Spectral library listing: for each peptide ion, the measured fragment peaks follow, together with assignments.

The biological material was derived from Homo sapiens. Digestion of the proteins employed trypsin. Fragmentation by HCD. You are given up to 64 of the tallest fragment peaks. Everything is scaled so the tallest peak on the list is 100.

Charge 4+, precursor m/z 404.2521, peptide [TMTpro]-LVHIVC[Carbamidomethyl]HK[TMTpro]
- mz: 110.07 rel: 100.0 assignment: imm H
- mz: 115.05 rel: 1.1
- mz: 117.10 rel: 1.1
- mz: 120.08 rel: 2.2
- mz: 156.08 rel: 4.2
- mz: 166.06 rel: 1.8
- mz: 175.12 rel: 2.3
- mz: 178.13 rel: 1.9
- mz: 185.16 rel: 2.7
- mz: 223.16 rel: 7.6 assignment: int. HI-CO
- mz: 230.17 rel: 2.2
- mz: 233.18 rel: 1.6
- mz: 237.13 rel: 2.6 assignment: int. VH
- mz: 251.15 rel: 4.4 assignment: int. HI
- mz: 253.07 rel: 1.2
- mz: 270.10 rel: 2.4 assignment: int. C[Carbamidomethyl]H-CO
- mz: 294.69 rel: 8.0 assignment: y2++
- mz: 298.10 rel: 2.9 assignment: int. C[Carbamidomethyl]H
- mz: 304.21 rel: 3.7
- mz: 304.23 rel: 1.3
- mz: 305.22 rel: 24.2 assignment: intact tag
- mz: 310.16 rel: 1.5
- mz: 313.72 rel: 1.4
- mz: 323.23 rel: 2.6
- mz: 327.72 rel: 18.3 assignment: b3++
- mz: 332.21 rel: 2.7
- mz: 348.26 rel: 1.3
- mz: 350.22 rel: 2.9 assignment: int. VHI
- mz: 365.70 rel: 1.0
- mz: 366.20 rel: 2.2 assignment: y3-NH3++
- mz: 366.55 rel: 2.6 assignment: y6+++
- mz: 369.17 rel: 1.1
- mz: 373.19 rel: 1.2 assignment: int. IVC[Carbamidomethyl]
- mz: 374.71 rel: 7.2 assignment: y3++
- mz: 376.29 rel: 15.7
- mz: 379.23 rel: 2.5
- mz: 384.26 rel: 2.8 assignment: b4++
- mz: 386.70 rel: 1.1
- mz: 387.29 rel: 2.2
- mz: 388.29 rel: 6.4
- mz: 390.30 rel: 8.0 assignment: a1
- mz: 392.25 rel: 2.0
- mz: 417.30 rel: 1.1
- mz: 418.30 rel: 29.0 assignment: b1
- mz: 424.24 rel: 2.5 assignment: y4++
- mz: 434.26 rel: 2.1
- mz: 436.26 rel: 4.1
- mz: 451.32 rel: 21.6 assignment: y1
- mz: 480.79 rel: 2.7 assignment: y5++
- mz: 482.25 rel: 1.4
- mz: 489.37 rel: 2.4 assignment: a2
- mz: 510.25 rel: 1.3 assignment: int. HIVC[Carbamidomethyl]
- mz: 516.36 rel: 1.5
- mz: 517.37 rel: 28.9 assignment: b2
- mz: 549.31 rel: 2.0
- mz: 560.33 rel: 1.2
- mz: 562.36 rel: 1.2
- mz: 565.36 rel: 2.0
- mz: 588.38 rel: 7.3 assignment: y2
- mz: 654.43 rel: 6.9 assignment: b3
- mz: 691.36 rel: 1.0
- mz: 694.40 rel: 1.7
- mz: 748.41 rel: 3.6 assignment: y3
- mz: 847.48 rel: 3.1 assignment: y4
Estimated confidence: confident, 99%

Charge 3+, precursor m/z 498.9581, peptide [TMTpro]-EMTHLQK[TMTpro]
- mz: 110.07 rel: 100.0 assignment: imm H
- mz: 111.06 rel: 1.4
- mz: 115.09 rel: 1.2
- mz: 175.12 rel: 1.2
- mz: 211.12 rel: 2.1 assignment: int. TH-CO
- mz: 223.16 rel: 3.1 assignment: int. HL-CO
- mz: 230.17 rel: 4.6
- mz: 233.18 rel: 1.8
- mz: 239.11 rel: 1.9 assignment: int. TH
- mz: 251.15 rel: 3.5 assignment: int. HL
- mz: 281.19 rel: 1.4
- mz: 281.68 rel: 1.2 assignment: y2-NH3++
- mz: 286.68 rel: 1.3
- mz: 300.68 rel: 1.9
- mz: 305.21 rel: 6.2 assignment: intact tag
- mz: 329.19 rel: 1.8
- mz: 333.19 rel: 1.8
- mz: 342.19 rel: 3.3
- mz: 351.20 rel: 2.5
- mz: 352.20 rel: 1.2 assignment: int. THL
- mz: 363.72 rel: 1.9
- mz: 364.70 rel: 1.4
- mz: 366.20 rel: 2.7
- mz: 370.15 rel: 1.5 assignment: int. MTH
- mz: 377.71 rel: 1.5
- mz: 379.20 rel: 2.6
- mz: 380.19 rel: 2.3
- mz: 388.21 rel: 11.0
- mz: 388.29 rel: 3.4
- mz: 393.20 rel: 5.2 assignment: b4-H2O++
- mz: 402.21 rel: 11.5 assignment: b4++
- mz: 406.26 rel: 1.6 assignment: a1
- mz: 415.26 rel: 2.7 assignment: y4++
- mz: 434.26 rel: 14.6 assignment: b1
- mz: 451.32 rel: 20.5 assignment: y1
- mz: 458.75 rel: 1.4 assignment: b5++
- mz: 463.28 rel: 1.2
- mz: 522.78 rel: 1.2 assignment: b6++
- mz: 537.30 rel: 2.5 assignment: a2
- mz: 561.37 rel: 4.4 assignment: y2-H2O
- mz: 562.35 rel: 10.4 assignment: y2-NH3
- mz: 565.30 rel: 19.3 assignment: b2
- mz: 579.38 rel: 22.2 assignment: y2
- mz: 622.31 rel: 7.8
- mz: 638.35 rel: 7.5 assignment: a3
- mz: 648.34 rel: 15.8 assignment: b3-H2O
- mz: 666.34 rel: 46.0 assignment: b3
- mz: 667.86 rel: 2.0
- mz: 669.37 rel: 2.0
- mz: 669.87 rel: 2.1
- mz: 670.37 rel: 2.8
- mz: 692.46 rel: 14.4 assignment: y3
- mz: 759.37 rel: 1.4
- mz: 775.41 rel: 4.1 assignment: a4
- mz: 785.40 rel: 1.3 assignment: b4-H2O
- mz: 803.40 rel: 8.8 assignment: b4
- mz: 829.52 rel: 2.7 assignment: y4
- mz: 916.49 rel: 1.5 assignment: b5
- mz: 1172.58 rel: 1.4
- mz: 1174.59 rel: 1.4
- mz: 1180.61 rel: 1.4
- mz: 1182.61 rel: 1.4
- mz: 1184.62 rel: 2.4
- mz: 1186.62 rel: 1.2
Estimated confidence: confident, 99%